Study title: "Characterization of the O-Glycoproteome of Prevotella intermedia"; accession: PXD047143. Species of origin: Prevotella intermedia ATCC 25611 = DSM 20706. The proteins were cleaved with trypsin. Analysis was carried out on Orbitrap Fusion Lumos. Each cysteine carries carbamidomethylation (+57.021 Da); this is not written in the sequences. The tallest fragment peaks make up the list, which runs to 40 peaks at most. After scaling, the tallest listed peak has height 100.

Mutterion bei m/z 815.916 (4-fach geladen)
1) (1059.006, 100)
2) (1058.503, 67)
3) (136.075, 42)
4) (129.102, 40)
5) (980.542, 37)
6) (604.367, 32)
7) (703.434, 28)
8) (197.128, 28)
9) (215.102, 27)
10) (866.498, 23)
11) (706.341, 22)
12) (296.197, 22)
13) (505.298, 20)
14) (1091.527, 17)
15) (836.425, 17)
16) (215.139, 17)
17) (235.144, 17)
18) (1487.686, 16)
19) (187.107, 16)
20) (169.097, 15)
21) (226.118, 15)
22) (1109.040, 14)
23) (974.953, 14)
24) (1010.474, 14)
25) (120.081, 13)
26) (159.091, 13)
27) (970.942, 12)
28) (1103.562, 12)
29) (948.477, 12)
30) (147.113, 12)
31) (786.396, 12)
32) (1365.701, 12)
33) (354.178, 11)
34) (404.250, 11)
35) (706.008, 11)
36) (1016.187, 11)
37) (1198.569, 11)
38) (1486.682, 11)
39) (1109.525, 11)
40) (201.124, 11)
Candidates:
1. VDAN[Deamidated]GKIHYSEIKVDPQNDGVNYVVTSGLK (prob. 80%)
Precursor neutral mass: 3259.635 Da
Fragment annotation: {"y1": 147.113, "y4": 404.250, "y5": 505.298, "y6": 604.367, "y7": 703.434, "y8": 866.498, "y9": 980.542, "y13": 1365.701, "y28+++": 1016.187, "b2": 215.102, "b8": 836.425, "b17++": 948.477, "b20++": 1091.527, "y1-H2O": 129.102, "a2": 187.107, "imm(Y)": 136.075}